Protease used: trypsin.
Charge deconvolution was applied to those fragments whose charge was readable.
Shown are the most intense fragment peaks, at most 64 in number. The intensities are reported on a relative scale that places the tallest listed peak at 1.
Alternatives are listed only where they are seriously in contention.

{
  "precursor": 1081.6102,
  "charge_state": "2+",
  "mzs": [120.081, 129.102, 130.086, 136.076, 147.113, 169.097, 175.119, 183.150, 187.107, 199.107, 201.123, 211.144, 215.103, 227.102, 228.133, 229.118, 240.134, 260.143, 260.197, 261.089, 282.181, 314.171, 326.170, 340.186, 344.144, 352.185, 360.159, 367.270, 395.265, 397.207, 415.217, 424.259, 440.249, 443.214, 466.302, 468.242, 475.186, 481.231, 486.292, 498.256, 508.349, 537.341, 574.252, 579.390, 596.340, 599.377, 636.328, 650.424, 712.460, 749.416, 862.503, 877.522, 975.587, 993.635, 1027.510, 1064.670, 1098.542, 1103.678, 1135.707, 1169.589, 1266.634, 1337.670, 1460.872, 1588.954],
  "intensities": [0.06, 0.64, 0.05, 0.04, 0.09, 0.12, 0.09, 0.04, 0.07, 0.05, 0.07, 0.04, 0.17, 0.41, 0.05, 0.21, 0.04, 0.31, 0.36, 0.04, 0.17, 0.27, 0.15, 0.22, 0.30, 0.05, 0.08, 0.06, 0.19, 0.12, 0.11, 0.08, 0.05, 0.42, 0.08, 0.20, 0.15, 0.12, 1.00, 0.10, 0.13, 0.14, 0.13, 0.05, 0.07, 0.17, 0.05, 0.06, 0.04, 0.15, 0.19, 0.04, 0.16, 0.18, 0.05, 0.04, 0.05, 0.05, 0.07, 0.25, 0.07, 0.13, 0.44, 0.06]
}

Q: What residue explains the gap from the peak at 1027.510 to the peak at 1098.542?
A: Measured gap 71.032 versus residue mass 71.037: a match to alanine (A).

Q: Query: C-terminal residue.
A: K, lysine.

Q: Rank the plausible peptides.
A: {"VDVEMKPEVAAPALIIPEIK": "almost certain, 99%"}

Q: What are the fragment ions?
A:
- y1-H2O, 129.102
- y1-NH3, 130.086
- y1, 147.113
- internal-AP, 169.097
- internal-IP-CO, 183.150
- a2, 187.107
- internal-PE-CO, 199.107
- internal-VE-CO, 201.123
- internal-IP, 211.144
- b2, 215.103
- internal-PE, 227.102
- internal-VE, 229.118
- internal-AAP, 240.134
- internal-MK, 260.143
- y2, 260.197
- internal-EM, 261.089
- internal-PAL, 282.181
- b3, 314.171
- internal-PEV, 326.170
- internal-IPE, 340.186
- internal-DVE, 344.144
- internal-VEM, 360.159
- internal-PALI, 395.265
- internal-PEVA, 397.207
- a4, 415.217
- b4, 443.214
- internal-PEVAA, 468.242
- internal-DVEM, 475.186
- y4, 486.292
- internal-PALII, 508.349
- b5, 574.252
- y5, 599.377
- y6, 712.460
- y9, 993.635
- b9, 1027.510
- y10, 1064.670
- b10, 1098.542
- y11, 1135.707
- b11, 1169.589
- b12, 1266.634
- b13, 1337.670
- y14, 1460.872
- y15, 1588.954

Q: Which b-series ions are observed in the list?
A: b2, b3, b4, b5, b9, b10, b11, b12 and b13.